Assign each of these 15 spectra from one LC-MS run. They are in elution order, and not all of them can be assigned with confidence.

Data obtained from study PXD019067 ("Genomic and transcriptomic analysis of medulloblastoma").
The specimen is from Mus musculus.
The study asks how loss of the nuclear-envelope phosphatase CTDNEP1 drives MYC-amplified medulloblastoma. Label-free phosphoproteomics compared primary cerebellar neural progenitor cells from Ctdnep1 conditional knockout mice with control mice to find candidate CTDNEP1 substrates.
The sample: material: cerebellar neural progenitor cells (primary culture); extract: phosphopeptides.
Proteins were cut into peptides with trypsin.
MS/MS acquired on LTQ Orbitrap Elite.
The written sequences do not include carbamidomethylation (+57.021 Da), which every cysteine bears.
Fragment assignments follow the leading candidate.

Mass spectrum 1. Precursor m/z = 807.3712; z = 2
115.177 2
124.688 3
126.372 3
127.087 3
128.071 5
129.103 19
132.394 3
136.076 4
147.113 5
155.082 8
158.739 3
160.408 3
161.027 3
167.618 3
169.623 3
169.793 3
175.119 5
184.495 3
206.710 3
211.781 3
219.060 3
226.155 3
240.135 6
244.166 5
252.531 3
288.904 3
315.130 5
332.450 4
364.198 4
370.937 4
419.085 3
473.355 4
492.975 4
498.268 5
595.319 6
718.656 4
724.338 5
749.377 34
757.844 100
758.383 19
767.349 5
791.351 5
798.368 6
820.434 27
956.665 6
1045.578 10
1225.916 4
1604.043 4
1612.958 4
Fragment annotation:
ion	m/z
y8	820.434
precursor-H3PO4++	758.383
y10	1045.578
precursor-H2O++	798.368
y5	595.319
b3	315.130
y4	498.268
y1	175.119
Peptide call: ANESS[+79.9663]PKPAGPPPER, toss-up; alternatively ANES[+79.9663]SPKPAGPPPER, long shot

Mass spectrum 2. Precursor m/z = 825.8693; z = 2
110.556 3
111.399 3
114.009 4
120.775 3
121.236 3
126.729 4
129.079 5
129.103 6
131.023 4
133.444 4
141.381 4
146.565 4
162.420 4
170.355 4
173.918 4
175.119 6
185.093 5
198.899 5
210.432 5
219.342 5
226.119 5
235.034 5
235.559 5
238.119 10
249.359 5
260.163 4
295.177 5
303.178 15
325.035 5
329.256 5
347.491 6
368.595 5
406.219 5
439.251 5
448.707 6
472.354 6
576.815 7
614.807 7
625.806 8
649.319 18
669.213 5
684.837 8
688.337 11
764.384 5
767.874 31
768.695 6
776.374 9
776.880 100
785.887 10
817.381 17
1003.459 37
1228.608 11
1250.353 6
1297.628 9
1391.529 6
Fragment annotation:
ion	m/z
precursor-H3PO4++	776.880
y8	1003.459
y11-H3PO4++	649.319
y7	817.381
y2	303.178
y10	1228.608
y6	688.337
b3-H2O	238.119
y11-H3PO4	1297.628
y12-H3PO4++	684.837
y10++	614.807
y1	175.119
b2	185.093
Peptide call: SPAS[+79.9663]PKWEQAGEQR, near certain

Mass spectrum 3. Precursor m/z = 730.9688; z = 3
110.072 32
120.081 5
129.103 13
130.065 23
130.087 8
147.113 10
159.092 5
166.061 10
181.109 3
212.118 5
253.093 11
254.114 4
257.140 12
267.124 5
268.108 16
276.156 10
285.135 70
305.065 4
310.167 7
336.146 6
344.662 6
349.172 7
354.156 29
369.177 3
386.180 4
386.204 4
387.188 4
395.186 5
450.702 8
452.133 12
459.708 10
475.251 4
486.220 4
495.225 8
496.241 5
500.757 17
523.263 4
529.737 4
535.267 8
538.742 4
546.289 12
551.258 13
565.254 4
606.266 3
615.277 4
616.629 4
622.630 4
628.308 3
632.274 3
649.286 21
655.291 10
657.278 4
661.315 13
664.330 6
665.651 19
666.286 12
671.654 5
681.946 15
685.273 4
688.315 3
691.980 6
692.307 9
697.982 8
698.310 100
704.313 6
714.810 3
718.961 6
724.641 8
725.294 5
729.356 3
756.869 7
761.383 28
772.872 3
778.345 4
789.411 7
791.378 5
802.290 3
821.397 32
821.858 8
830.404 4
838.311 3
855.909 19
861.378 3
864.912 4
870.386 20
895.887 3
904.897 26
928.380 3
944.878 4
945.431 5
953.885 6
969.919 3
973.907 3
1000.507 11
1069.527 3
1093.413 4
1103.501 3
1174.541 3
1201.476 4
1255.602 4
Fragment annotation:
ion	m/z
precursor-H3PO4+++	698.310
b2	285.135
y15-H3PO4++	821.397
imm. H	110.072
b3-H3PO4	354.156
y16-H3PO4++	904.897
y15++	870.386
y9++	500.757
y17+++	681.946
y1-H2O	129.103
y6	661.315
y5	546.289
a2	257.140
b3	452.133
y9	1000.507
y1	147.113
y2	276.156
y14++	821.858
y10-H3PO4++	535.267
y1-NH3	130.087
y7	789.411
y16++	953.885
precursor-NH3+++	725.294
imm. F	120.081
b2-H2O	267.124
imm. W	159.092
y16-H2O++	944.878
b9-H3PO4	1093.413
HS[+79.9663] internal	305.065
y4	475.251
y3-H2O	386.204
y11-H3PO4	1255.602
y13++	778.345
y3-NH3	387.188
y13-H3PO4++	729.356
y11-H3PO4++	628.308
y14-H3PO4++	772.872
y15-H2O++	861.378
b17-H3PO4++	973.907
y10-H3PO4	1069.527
b7	838.311
Peptide call: FHS[+79.9663]PSTTWS[+79.9663]PNKDAAQEK, near certain

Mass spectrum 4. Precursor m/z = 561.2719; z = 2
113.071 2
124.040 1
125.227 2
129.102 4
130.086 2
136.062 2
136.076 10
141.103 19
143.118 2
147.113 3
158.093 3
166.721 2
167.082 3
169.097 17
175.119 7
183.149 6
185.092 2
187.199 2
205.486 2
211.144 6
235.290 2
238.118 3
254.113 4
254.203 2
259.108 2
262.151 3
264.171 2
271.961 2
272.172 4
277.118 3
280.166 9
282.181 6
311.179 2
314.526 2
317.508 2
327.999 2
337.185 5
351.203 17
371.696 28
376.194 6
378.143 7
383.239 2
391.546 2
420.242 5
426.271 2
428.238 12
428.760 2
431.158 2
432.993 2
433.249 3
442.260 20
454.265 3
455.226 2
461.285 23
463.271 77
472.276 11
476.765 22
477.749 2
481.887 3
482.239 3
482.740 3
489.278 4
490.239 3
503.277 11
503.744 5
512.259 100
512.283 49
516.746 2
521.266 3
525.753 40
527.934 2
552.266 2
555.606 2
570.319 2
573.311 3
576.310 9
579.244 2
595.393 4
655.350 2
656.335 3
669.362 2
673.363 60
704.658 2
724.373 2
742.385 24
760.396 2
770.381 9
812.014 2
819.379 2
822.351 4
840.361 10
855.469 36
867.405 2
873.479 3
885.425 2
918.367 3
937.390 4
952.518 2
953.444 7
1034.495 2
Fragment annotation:
ion	m/z
y6	673.363
precursor-H3PO4++	512.283
y9++	525.753
y8-H3PO4	855.469
y7-H3PO4++	371.696
y7-H3PO4	742.385
y9-H3PO4++	476.765
a2	141.103
b2	169.097
b4-H3PO4	351.203
y8-H3PO4++	428.238
y7	840.361
y5	576.310
PLS[+79.9663] internal	378.143
y8	953.444
y1	175.119
y3	376.194
PL-CO internal	183.149
PL internal	211.144
b3	282.181
y6++	337.185
y7-H2O	822.351
y4	489.278
y2	262.151
PS-H2O internal	167.082
y1-NH3	158.093
y6-NH3	656.335
precursor-H2O++	552.266
y9-H2O++	516.746
y9-H3PO4	952.518
y6-H2O	655.350
b3-H2O	264.171
PS internal	185.092
Peptide call: APLS[+79.9663]PSLNSR, very likely

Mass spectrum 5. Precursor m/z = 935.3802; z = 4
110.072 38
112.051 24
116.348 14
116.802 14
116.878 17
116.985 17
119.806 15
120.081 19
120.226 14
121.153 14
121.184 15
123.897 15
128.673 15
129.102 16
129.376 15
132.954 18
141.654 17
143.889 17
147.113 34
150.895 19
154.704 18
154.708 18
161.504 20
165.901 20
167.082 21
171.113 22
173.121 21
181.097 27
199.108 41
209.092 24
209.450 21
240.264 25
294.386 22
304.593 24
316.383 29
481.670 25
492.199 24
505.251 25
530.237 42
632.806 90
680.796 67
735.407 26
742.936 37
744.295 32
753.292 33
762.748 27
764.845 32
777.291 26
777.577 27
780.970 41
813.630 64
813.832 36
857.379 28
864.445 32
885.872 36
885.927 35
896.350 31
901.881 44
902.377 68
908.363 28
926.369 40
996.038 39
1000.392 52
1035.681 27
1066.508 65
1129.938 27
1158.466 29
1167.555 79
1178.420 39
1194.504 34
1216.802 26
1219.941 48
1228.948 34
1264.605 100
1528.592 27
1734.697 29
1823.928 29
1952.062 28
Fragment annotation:
ion	m/z
y11	1264.605
y11++	632.806
y10	1167.555
y9	1066.508
a2	199.108
b20-H2O++	1178.420
imm. H	110.072
b21-H2O++	1228.948
y1	147.113
b7-H2O	744.295
y7	864.445
b8-H2O	857.379
b16-H3PO4++	908.363
y6	735.407
b2-H2O	209.092
imm. F	120.081
y1-H2O	129.102
Peptide call: EPPDHGELGS[+79.9663]HHCQDHSDEETPTSDELEQFAK, long shot; alternatively EPPDHGELGSHHCQDHS[+79.9663]DEETPTSDELEQFAK, long shot; alternatively EPPDHGELGSHHCQDHSDEET[+79.9663]PTSDELEQFAK, long shot

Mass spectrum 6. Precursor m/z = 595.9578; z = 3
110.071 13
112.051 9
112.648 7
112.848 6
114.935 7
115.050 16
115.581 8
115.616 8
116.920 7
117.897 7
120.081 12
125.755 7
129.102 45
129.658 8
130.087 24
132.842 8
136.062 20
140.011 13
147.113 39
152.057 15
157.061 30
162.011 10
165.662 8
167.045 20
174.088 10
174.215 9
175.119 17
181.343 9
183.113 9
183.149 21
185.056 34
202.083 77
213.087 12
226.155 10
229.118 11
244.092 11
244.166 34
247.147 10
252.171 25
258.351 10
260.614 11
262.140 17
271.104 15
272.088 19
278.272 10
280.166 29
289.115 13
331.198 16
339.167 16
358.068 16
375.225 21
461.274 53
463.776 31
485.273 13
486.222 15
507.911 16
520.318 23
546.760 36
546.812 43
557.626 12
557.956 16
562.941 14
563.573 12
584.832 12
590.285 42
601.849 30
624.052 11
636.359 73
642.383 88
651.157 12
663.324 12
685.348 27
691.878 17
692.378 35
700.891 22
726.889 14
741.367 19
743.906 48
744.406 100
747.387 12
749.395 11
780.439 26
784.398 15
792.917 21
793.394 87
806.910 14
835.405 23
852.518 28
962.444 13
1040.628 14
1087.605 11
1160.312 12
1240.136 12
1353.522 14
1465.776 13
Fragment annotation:
ion	m/z
b2	202.083
y11-H3PO4++	636.359
y13-H3PO4++	743.906
y1-H2O	129.102
precursor-NH3+++	590.285
y1	147.113
b2-NH3	185.056
y8++	463.776
y10++	601.849
y11++	685.348
y1-NH3	130.087
y9++	520.318
y3	375.225
b3-NH3	272.088
y2	262.140
b3-H2O	271.104
b3	289.115
y4-H2O	485.273
a2	174.088
Peptide call: SNSQS[+79.9663]YIGRPIQLDK, near certain

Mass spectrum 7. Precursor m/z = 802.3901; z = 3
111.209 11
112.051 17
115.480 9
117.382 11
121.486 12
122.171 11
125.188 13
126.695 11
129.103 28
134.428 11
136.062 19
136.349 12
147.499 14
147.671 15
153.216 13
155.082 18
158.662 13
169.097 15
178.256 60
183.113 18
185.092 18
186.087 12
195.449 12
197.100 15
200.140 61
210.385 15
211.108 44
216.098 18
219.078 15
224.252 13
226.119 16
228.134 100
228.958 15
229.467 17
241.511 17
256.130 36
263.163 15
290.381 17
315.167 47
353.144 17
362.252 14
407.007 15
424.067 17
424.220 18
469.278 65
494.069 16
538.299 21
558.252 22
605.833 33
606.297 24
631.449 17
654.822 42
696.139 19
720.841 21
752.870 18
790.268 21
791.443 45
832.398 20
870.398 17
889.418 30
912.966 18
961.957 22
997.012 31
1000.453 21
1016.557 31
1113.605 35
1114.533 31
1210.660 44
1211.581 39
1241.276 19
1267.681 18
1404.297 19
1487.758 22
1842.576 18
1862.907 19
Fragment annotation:
ion	m/z
b2	228.134
y5	469.278
a2	200.140
b3	315.167
y9-H3PO4	791.443
b2-NH3	211.108
y13-H3PO4	1210.660
y13++	654.822
y12	1211.581
SPA internal	256.130
y12-H3PO4	1113.605
y13-H3PO4++	605.833
y22-H3PO4++	997.012
y11-H3PO4	1016.557
y11	1114.533
y9	889.418
y1-H2O	129.103
y12++	606.297
y20++	961.957
PASSSQ internal	558.252
y10-NH3	1000.453
y6-H3PO4	538.299
y8	832.398
SQ internal	216.098
SP internal	185.092
y14-H3PO4	1267.681
PAPAS internal	424.220
GP internal	155.082
y20-H3PO4++	912.966
PQ internal	226.119
PA internal	169.097
QG internal	186.087
Peptide call: NLSPAPASSSQGPPPQGPVS[+79.9663]PGPAK, very likely

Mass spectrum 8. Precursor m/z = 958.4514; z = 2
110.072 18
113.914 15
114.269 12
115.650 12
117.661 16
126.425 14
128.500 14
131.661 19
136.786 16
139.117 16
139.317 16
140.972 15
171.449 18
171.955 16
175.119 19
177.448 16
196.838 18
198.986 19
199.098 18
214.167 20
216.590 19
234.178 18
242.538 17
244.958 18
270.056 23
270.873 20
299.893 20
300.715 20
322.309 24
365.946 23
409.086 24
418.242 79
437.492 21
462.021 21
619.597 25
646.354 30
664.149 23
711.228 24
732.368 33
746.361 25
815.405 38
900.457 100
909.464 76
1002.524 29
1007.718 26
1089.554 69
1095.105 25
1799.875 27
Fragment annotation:
ion	m/z
y4	418.242
precursor-H3PO4++	909.464
y11	1089.554
y15-H3PO4++	732.368
y6	646.354
y10	1002.524
y1	175.119
imm. H	110.072
Peptide call: LGPSS[+79.9663]PAHSGALDLDGVSR, likely; alternatively LGPS[+79.9663]SPAHSGALDLDGVSR, long shot

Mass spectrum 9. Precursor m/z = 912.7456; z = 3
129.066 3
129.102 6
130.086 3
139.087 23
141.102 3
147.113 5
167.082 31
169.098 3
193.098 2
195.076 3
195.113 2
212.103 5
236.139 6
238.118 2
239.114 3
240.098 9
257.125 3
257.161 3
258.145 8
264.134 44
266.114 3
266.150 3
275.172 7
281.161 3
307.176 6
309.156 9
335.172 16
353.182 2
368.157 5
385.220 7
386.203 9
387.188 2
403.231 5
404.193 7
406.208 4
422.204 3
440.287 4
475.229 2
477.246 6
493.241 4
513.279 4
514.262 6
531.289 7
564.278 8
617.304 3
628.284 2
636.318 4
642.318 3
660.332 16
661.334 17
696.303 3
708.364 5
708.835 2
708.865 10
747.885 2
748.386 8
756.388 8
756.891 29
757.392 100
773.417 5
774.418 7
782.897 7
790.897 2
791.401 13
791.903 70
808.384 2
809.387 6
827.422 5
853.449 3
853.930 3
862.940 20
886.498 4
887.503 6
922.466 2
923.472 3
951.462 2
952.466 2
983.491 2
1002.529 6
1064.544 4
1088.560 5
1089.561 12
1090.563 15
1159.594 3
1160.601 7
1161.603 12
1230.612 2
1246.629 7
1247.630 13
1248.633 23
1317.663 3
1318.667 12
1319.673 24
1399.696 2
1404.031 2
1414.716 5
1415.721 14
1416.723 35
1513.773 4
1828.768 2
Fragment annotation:
ion	m/z
b2-NH3	240.098
y2-NH3	258.145
y2	275.172
b3	404.193
y1-H2O	129.102
b13++	809.387
y1	147.113
y2-H2O	257.161
b2	257.125
b11++	696.303
b2-H2O	239.114
y1-NH3	130.086
b8-H3PO4++	475.229
Peptide call: QQFT[+79.9663]HLPDSEKLIADY[+79.9663]ACALQK, likely; alternatively QQFTHLPDS[+79.9663]EKLIADY[+79.9663]ACALQK, long shot

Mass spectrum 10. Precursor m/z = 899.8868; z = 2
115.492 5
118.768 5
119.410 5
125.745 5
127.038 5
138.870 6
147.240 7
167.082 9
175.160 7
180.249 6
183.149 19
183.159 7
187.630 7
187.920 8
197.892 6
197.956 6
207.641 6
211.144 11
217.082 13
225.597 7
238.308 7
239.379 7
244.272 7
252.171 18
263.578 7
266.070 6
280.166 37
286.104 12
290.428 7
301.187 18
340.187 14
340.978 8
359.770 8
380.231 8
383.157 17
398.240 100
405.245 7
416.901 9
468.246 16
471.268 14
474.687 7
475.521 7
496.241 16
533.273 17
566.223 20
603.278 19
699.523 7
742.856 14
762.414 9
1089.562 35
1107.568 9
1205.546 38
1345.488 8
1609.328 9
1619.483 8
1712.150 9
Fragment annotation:
ion	m/z
y4	398.240
y11	1205.546
y11++	603.278
y3	301.187
b4-H3PO4	383.157
b5-H3PO4	496.241
PLE internal	340.187
y14-H3PO4++	742.856
b2	217.082
b3-H3PO4	286.104
y11-H3PO4	1107.568
y4-H2O	380.231
Peptide call: TDS[+79.9663]PLPLEEAST[+79.9663]PPGK, toss-up; alternatively TDS[+79.9663]PLPLEEAS[+79.9663]TPPGK, long shot

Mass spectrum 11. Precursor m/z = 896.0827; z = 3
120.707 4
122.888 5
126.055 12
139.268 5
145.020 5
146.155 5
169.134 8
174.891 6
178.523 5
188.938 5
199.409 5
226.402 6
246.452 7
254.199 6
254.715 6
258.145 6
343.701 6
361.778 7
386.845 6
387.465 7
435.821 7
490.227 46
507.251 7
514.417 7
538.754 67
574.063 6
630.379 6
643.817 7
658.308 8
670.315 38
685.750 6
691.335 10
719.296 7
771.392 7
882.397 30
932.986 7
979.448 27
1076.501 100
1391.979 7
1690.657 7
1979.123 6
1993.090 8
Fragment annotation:
ion	m/z
y10	1076.501
y10++	538.754
y9++	490.227
y6	670.315
y8	882.397
y9	979.448
y5	507.251
Peptide call: S[+79.9663]SSTGNLLDKDDLALPPPDYGTSSR, long shot; alternatively SS[+79.9663]STGNLLDKDDLALPPPDYGTSSR, long shot; alternatively SSS[+79.9663]TGNLLDKDDLALPPPDYGTSSR, long shot; alternatively SSST[+79.9663]GNLLDKDDLALPPPDYGTSSR, long shot

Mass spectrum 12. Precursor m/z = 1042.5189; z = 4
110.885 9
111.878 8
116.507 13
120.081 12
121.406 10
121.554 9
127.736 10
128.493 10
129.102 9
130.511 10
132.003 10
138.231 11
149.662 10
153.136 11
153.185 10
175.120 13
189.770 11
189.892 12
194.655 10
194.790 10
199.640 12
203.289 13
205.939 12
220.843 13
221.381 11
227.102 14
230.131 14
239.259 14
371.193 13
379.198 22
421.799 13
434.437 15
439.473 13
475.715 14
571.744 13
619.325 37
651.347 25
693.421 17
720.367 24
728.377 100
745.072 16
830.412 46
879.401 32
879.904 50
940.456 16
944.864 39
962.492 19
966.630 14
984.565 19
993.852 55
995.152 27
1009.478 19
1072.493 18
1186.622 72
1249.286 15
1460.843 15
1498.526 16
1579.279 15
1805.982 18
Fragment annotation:
ion	m/z
y6	728.377
b12	1186.622
y15++ isotope	879.904
y15-H3PO4++	830.412
y15++	879.401
PPQEAK internal	651.347
b7	720.367
y9-H3PO4	1009.478
y19++	1072.493
y8	940.456
LQE internal	371.193
y1	175.120
Peptide call: SDPAVLHPGQALPPTTLSLQESGLPPQEAKS[+79.9663]PDPEMVPR, toss-up

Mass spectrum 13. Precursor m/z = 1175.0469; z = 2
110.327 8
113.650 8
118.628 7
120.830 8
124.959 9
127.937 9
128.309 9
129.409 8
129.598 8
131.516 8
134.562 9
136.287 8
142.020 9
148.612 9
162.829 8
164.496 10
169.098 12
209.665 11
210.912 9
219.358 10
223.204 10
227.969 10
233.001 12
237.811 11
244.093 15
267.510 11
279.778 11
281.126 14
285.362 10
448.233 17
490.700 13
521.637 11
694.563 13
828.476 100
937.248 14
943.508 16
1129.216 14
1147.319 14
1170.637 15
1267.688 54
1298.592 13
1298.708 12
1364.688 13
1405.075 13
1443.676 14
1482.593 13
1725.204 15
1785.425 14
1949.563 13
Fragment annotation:
ion	m/z
y7	828.476
y11	1267.688
y3	448.233
y8	943.508
b2	244.093
y10	1170.637
y12-H2O	1364.688
Peptide call: ENTQVS[+79.9663]VEDPLNDPALVCIR, likely; alternatively ENT[+79.9663]QVSVEDPLNDPALVCIR, long shot

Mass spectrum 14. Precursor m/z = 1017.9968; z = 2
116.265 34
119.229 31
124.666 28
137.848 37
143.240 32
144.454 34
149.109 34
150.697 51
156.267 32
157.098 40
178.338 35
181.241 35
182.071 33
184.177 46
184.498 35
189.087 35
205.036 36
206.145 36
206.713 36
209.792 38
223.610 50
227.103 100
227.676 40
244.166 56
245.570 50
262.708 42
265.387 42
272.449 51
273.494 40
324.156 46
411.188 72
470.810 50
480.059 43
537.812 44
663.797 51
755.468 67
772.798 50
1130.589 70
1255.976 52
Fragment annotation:
ion	m/z
b4	411.188
y10	1130.589
y7	755.468
y2	244.166
a2	157.098
Peptide call: SPPEIT[+79.9663]VTPPT[+79.9663]PTLLSPK, long shot; alternatively S[+79.9663]PPEITVTPPTPTLLS[+79.9663]PK, long shot; alternatively SPPEIT[+79.9663]VTPPTPTLLS[+79.9663]PK, long shot; alternatively S[+79.9663]PPEITVTPPT[+79.9663]PTLLSPK, long shot

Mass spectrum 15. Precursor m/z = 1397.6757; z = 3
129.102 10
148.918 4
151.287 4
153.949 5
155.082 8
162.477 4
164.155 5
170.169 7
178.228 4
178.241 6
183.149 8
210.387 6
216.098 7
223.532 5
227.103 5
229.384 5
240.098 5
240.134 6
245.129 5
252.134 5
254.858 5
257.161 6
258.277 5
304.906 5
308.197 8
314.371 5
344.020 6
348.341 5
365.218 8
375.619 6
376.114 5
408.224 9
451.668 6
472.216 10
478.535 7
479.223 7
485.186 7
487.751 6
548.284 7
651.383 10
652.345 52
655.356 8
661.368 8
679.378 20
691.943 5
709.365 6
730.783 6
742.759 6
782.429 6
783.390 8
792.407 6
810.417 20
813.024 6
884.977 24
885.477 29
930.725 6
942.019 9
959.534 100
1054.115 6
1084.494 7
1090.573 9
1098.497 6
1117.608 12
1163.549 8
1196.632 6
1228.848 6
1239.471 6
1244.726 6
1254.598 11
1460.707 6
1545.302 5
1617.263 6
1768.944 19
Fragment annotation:
ion	m/z
y8	959.534
y5	652.345
y17++ isotope	885.477
y17++	884.977
y17	1768.944
b11	1254.598
y1-H2O	129.102
b4	472.216
y9	1090.573
y3	408.224
PPL internal	308.197
IPGP internal	365.218
PEEE internal	485.186
b9	1084.494
b2	216.098
y28-NH3++	1460.707
PGP internal	252.134
Peptide call: SQQQKPEEEAVSSSQS[+79.9663]PTATEIPGPLGSGLMPPLPFFNK, long shot; alternatively SQQQKPEEEAVS[+79.9663]SSQSPTATEIPGPLGSGLMPPLPFFNK, long shot; alternatively SQQQKPEEEAVSS[+79.9663]SQSPTATEIPGPLGSGLMPPLPFFNK, long shot; alternatively SQQQKPEEEAVSSS[+79.9663]QSPTATEIPGPLGSGLMPPLPFFNK, long shot